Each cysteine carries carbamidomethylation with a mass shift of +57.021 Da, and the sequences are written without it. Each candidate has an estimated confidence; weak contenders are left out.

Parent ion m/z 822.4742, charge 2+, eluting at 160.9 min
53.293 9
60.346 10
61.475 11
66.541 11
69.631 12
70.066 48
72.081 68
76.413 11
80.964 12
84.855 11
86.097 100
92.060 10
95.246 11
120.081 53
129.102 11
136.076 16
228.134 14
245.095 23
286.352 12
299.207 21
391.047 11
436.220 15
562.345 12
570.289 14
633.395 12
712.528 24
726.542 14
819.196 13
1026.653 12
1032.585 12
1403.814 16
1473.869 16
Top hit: LGGVNEILSVLLMSAK
Reliability: low, 60%
Not ruled out: anything else (low, 40%)
Explained peaks: {"imm. L/I": 86.097, "imm. V": 72.081, "y(4)": 436.220, "b(3)": 228.134, "b(6)": 570.289, "y(1)-H2O": 129.102}

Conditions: The sample was obtained from Cryptococcus neoformans VNI. Sample conditions: strain: clinical isolate 2807 (VNI); material: cytoplasmic protein extract of yeast cells; medium: minimal medium. Proteolysis was carried out with trypsin. The instrument used was Q Exactive HF.